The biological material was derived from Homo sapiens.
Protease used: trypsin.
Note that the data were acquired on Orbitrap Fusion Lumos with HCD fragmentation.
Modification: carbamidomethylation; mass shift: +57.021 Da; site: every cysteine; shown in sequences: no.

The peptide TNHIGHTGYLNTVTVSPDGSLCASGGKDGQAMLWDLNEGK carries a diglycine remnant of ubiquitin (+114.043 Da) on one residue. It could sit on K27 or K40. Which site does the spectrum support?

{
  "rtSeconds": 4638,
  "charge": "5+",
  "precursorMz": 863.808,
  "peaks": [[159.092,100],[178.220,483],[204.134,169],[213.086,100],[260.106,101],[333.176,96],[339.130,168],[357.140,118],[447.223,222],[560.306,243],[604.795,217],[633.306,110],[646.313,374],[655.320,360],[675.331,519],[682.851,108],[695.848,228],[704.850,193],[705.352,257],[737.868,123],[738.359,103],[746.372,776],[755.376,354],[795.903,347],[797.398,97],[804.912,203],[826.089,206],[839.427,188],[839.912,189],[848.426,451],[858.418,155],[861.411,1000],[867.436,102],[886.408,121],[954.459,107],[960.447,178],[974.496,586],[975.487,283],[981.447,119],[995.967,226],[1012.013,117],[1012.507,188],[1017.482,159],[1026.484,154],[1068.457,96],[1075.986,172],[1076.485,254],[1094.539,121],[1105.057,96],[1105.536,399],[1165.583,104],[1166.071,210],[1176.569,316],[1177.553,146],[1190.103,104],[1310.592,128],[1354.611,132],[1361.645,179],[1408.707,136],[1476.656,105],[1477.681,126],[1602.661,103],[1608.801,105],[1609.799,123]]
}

The ions y6 at 675.331, y7 at 861.411 and y8 at 974.496 fit K27 and not K40. The peptide is TNHIGHTGYLNTVTVSPDGSLCASGGK(gg)DGQAMLWDLNEGK, with the modification on K27.

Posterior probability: 0.99
Peak labels:
159.09  imm(W)
204.13  y2
213.09  internal PD
333.18  y3
357.14  internal SPDG
447.22  y4
560.31  y5
604.80  b11 2+
646.31  b12-H2O 2+
655.32  b12 2+
675.33  y6
695.85  b13-H2O 2+
704.85  b13 2+
705.35  b13 2+ M+1
746.37  b14-H2O 2+
755.38  b14 2+
795.90  b15-H2O 2+
804.91  b15 2+
839.43  b16-H2O 2+
839.91  b16-NH3 2+
848.43  b16 2+
861.41  y7
954.46  b18 2+
960.45  y17 2+
974.50  y8
981.45  b9
995.97  y18 2+
1017.48  b20-H2O 2+
1026.48  b20 2+
1075.99  y19 2+
1076.49  y19 2+ M+1
1094.54  b10
1105.54  y9
1176.57  y10
1310.59  y24 2+
1361.65  y12
1408.71  b13
1476.66  y13
1477.68  b28 2+
1608.80  b15
1609.80  b15 M+1